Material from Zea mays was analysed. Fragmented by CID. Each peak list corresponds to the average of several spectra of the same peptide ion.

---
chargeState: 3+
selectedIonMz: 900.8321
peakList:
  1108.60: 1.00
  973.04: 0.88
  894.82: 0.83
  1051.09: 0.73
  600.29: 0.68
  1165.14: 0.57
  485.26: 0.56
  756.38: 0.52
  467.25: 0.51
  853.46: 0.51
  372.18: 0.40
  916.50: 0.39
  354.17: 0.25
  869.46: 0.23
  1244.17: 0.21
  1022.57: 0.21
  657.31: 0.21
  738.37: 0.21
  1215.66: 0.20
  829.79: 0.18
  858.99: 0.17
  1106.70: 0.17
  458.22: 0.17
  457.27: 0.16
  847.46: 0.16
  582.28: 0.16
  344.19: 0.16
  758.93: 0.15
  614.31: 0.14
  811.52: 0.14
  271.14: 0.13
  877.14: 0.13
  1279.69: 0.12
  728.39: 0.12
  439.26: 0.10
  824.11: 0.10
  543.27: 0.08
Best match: AAAGTLDGVIDTVSADHPVVPLLDLLK, 99%
PTMs: none
Elemental formula: C121H202N30O39
Monoisotopic mass: 2699.4745 Da
Share of listed intensity explained: 93%
Bonds covered: 14 of 26
Order not fixed by the main ion series: T12-V13, S14-H17, P18-V20, P21-K27
Peaks accounted for: 271.14 -> b4 | 344.19 -> a5 | 354.17 -> b5-H2O | 372.18 -> b5 | 457.27 -> a6 | 467.25 -> b6-H2O | 485.26 -> b6 | 582.28 -> b7-H2O | 600.29 -> b7 | 657.31 -> b8 | 728.39 -> a9 | 738.37 -> b9-H2O | 756.38 -> b9 | 758.93 -> y14^2 | 811.52 -> y7 | 829.79 -> y24^3 | 853.46 -> y25^3 | 858.99 -> y16^2 | 869.46 -> b10 | 877.14 -> y26^3 | 894.82 -> prec-H2O^3 | 916.50 -> y17^2 | 973.04 -> y18^2 | 1022.57 -> y19^2 | 1051.09 -> y20^2 | 1106.70 -> y10 | 1108.60 -> y21^2 | 1165.14 -> y22^2 | 1215.66 -> y23^2 | 1244.17 -> y24^2 | 1279.69 -> y25^2